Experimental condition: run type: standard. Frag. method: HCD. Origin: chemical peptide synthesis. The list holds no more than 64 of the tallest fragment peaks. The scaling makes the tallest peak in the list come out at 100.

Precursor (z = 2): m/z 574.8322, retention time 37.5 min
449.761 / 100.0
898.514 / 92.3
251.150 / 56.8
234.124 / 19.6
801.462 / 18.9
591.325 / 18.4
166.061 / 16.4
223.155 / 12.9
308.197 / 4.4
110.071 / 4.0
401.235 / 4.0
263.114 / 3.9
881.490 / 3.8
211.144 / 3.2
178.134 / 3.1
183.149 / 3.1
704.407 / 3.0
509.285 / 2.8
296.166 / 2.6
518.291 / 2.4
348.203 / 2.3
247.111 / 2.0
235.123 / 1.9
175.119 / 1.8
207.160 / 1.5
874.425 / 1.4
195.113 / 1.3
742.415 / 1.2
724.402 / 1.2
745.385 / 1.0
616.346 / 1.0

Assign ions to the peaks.
y1 = 175.119 | y5 = 591.325 | y5++ = 296.166 | y6 = 704.407 | y7 = 801.462 | y7++ = 401.235 | y8 = 898.514 | y8++ = 449.761 | y9++ = 518.291 | b2 = 251.150 | b3 = 348.203 | y8-NH3 = 881.490 | y9-H2O++ = 509.285 | a2 = 223.155 | internal PI-CO = 183.149 | internal PP = 195.113 | internal PI = 211.144 | internal PPI = 308.197 | immonium H = 110.071

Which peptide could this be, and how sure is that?
LHPPIPTFAR [99%]

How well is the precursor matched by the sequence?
-0.3 ppm, based on a calculated m/z of 574.8324.

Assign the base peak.
m/z: 449.761 | Ion: y8++ | Description: the last 8 residues (PPIPTFAR), charge 2+